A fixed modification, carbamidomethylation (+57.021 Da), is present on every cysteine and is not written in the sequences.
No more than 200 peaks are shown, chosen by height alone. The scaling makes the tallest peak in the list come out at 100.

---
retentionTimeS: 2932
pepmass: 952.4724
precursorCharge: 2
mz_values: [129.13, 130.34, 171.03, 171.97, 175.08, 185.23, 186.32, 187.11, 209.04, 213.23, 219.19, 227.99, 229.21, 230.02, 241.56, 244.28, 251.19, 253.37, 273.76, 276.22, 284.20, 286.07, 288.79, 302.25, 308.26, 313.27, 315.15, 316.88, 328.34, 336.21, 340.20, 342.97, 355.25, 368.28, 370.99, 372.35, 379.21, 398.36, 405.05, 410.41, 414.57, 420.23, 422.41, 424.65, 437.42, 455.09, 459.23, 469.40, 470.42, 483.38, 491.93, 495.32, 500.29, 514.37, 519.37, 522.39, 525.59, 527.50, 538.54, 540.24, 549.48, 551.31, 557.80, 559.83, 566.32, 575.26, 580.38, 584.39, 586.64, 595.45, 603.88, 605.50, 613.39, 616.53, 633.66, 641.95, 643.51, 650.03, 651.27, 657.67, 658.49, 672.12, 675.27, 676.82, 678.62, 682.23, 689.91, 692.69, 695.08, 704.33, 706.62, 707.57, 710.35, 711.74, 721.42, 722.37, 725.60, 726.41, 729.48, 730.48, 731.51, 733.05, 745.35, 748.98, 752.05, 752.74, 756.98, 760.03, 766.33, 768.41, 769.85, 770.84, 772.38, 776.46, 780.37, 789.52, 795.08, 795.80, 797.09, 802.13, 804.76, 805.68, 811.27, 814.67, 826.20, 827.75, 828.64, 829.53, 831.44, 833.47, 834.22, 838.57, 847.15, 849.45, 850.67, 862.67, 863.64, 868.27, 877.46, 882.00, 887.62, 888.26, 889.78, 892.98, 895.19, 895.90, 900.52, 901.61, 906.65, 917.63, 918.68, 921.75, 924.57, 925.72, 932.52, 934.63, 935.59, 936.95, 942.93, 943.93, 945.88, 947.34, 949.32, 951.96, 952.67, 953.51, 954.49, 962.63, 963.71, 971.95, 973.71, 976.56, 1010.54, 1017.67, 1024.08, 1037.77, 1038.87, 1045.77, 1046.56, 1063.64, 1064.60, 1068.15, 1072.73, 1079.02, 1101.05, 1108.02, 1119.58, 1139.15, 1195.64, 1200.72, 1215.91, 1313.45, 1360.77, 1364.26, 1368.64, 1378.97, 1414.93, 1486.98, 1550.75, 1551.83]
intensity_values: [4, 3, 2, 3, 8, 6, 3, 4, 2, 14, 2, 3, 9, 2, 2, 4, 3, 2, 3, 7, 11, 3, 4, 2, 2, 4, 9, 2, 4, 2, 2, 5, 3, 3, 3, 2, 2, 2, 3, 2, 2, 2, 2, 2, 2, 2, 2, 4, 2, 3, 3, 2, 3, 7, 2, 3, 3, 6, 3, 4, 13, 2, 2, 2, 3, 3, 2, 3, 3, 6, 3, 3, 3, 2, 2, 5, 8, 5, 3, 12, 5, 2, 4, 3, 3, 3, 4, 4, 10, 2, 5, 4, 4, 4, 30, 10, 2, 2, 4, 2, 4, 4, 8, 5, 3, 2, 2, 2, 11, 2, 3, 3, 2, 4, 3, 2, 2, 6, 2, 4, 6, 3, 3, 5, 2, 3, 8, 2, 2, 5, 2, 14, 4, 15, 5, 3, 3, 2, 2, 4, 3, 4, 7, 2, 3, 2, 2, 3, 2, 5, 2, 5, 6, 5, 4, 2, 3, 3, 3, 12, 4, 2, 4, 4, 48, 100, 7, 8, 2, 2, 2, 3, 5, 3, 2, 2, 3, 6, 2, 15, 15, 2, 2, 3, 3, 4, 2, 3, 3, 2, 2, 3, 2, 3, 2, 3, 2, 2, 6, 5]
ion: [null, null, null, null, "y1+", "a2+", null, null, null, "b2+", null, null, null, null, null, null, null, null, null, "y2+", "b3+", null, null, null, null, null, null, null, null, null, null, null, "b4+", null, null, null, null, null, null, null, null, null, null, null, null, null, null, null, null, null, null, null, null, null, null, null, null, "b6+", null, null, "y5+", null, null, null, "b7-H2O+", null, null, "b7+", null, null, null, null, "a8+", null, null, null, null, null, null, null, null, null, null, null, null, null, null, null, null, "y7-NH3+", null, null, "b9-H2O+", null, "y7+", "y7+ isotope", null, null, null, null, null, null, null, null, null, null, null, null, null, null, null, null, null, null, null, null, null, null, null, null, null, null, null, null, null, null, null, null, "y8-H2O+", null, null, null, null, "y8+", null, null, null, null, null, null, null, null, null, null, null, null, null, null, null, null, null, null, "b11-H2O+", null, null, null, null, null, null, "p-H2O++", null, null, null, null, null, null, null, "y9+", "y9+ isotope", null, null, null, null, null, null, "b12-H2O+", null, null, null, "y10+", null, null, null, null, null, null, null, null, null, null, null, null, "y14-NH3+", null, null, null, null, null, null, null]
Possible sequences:
1) IVAAGDGGSITLQGDGSETR | high
PTMs: none
Elemental formula: C77H130N24O32
Calculated mass: 1902.9283 Da
Precursor mass error: +1.0 ppm
Matched intensity: 20%
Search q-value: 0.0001
Neutral mass: 1902.930 Da
Residues whose order the peaks leave open: I1-V2, G5-D6, G8-I10, G14-D15, G16-E18

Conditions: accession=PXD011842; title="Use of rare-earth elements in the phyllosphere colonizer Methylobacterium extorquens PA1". Derived from Methylorubrum extorquens PA1. Sample details: strain: PA1; material: bacterial cells. The digestion used trypsin. Instrument: Orbitrap Fusion, HCD. MS2 resolution: low (0.5 m/z tolerance).